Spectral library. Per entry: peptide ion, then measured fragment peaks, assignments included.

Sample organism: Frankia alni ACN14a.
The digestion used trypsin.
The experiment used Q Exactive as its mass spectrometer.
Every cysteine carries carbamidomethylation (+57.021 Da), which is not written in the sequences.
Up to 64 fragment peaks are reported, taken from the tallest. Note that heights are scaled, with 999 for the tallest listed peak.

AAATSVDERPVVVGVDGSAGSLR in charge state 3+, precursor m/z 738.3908
    169.097	177
    173.092	123 (internal-AT)
    175.120	246 (y1)
    197.129	79 (internal-PV)
    214.118	360 (b3)
    242.113	79
    244.129	78 (internal-AAT)
    246.156	97
    270.144	111
    274.187	164
    283.142	124
    285.134	97
    297.157	96 (b4-H2O)
    315.166	205 (b4)
    384.187	134 (b5-H2O)
    432.258	221 (y4)
    483.257	79 (b6-H2O)
    503.294	171 (y5)
    540.279	106 (b11-H2O²⁺)
    561.297	75
    590.328	165 (y6)
    601.292	107
    632.328	76
    647.347	979 (y7)
    696.371	80
    710.382	122
    734.917	203 (y15²⁺)
    762.375	999 (y8)
    790.434	75 (y16-H2O²⁺)
    795.408	169
    799.438	816 (y16²⁺)
    809.402	213
    815.455	157
    856.951	607 (y17²⁺)
    861.443	234 (y9)
    882.465	105
    901.438	158 (b9)
    906.485	430 (y18²⁺)
    918.465	959 (y10)
    941.001	87 (y19-H2O²⁺)
    941.489	74 (y19-NH3²⁺)
    950.001	892 (y19²⁺)
    952.417	74
    955.488	83
    982.522	91
    983.508	140
    1000.524	727 (y20²⁺)
    1017.538	298 (y11)
    1027.036	109 (y21-H2O²⁺)
    1033.425	170
    1036.044	511 (y21²⁺)
    1054.551	99
    1066.548	97
    1097.561	164 (b11)
    1116.593	97 (y12)
    1168.636	78 (a12)
    1190.619	125
    1196.628	304 (b12)
    1252.658	73
    1295.700	90 (b13)
    1312.719	132 (y14)
    1344.624	79
    1352.733	148
    1353.716	159
Confidence: 99%

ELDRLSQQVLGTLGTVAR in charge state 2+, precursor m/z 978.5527
    136.076	33
    158.092	41 (y1-NH3)
    169.096	39
    175.119	374 (y1)
    215.138	39 (a2)
    229.131	53 (y2-NH3)
    246.156	52 (y2)
    255.109	46
    339.166	32
    345.223	40 (y3)
    479.226	42
    486.270	44 (y5-NH3)
    497.235	35 (b4-NH3)
    503.292	69 (y5)
    507.271	35
    514.264	85 (b4)
    582.324	31
    592.313	30
    599.348	33 (y6-NH3)
    616.380	50 (y6)
    621.321	195
    622.315	60
    627.342	33 (b5)
    662.352	33 (b12-NH3²⁺)
    714.375	37 (b6)
    717.422	32 (y7)
    736.349	59
    757.419	32 (y8-NH3)
    774.446	159 (y8)
    791.451	42 (y15-NH3²⁺)
    799.971	668 (y15²⁺)
    825.420	36 (b7-NH3)
    834.445	34
    842.435	42 (b7)
    857.481	76 (y16²⁺)
    887.535	145 (y9)
    914.027	215 (y17²⁺)
    947.541	51
    948.025	41
    948.533	65
    950.497	41
    956.536	254
    960.535	55
    961.034	101
    963.538	33
    969.545	999 (p-H2O²⁺)
    986.608	78 (y10)
    1052.545	32 (b9-NH3)
    1069.568	85 (b9)
    1114.662	85 (y11)
    1182.639	80 (b10)
    1201.718	40
    1202.225	82
    1239.649	41 (b11)
    1242.710	62 (y12)
    1319.697	68
    1329.753	119 (y13)
    1340.716	36 (b12)
    1442.841	87 (y14)
    1453.815	41 (b13)
    1611.870	33 (b15)
    1781.992	93 (b17)
    1799.986	34
    1800.945	37
Confidence: 99%

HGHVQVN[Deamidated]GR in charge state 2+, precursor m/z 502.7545
    70.066	12
    110.072	886 (immonium H)
    112.087	32 (immonium R-NH3)
    138.066	46
    149.045	47
    150.066	12
    158.093	42 (y1-NH3)
    167.056	139
    167.093	153 (a2)
    175.119	71 (y1)
    178.062	55
    195.088	999 (b2)
    209.140	106 (internal-HV-CO)
    215.114	26 (y2-NH3)
    228.134	14 (internal-VQ)
    232.141	898 (y2)
    237.135	135 (internal-HV)
    239.095	38
    281.052	33
    294.157	84 (internal-GHV)
    299.062	306
    299.100	13
    314.136	360 (b3-H2O)
    322.152	52
    329.155	14 (y3-H2O)
    330.140	33 (y3-NH3)
    332.146	108 (b3)
    344.977	64
    347.168	153 (y3)
    359.029	58
    403.219	56 (a4)
    405.222	14
    405.715	439 (y7²⁺)
    408.855	51
    415.037	95
    416.706	57
    422.215	11 (internal-GHVQ)
    431.215	87 (b4)
    433.733	12
    434.226	259 (y8²⁺)
    445.251	13
    446.236	104 (y4)
    484.744	14
    485.236	60
    493.257	13
    493.750	247 (p-H2O²⁺)
    556.284	42
    557.267	70 (y5-NH3)
    559.277	63 (b5)
    573.313	14
    574.295	350 (y5)
    579.286	58
    630.348	13 (a6)
    636.314	28
    658.345	43 (b6)
    672.381	38
    673.364	463 (y6)
    755.359	38 (b7-H2O)
    773.371	139 (b7)
    793.404	13 (y7-NH3)
    809.439	27
    810.423	318 (y7)
    866.454	13
    867.442	238 (y8)
Confidence: 99%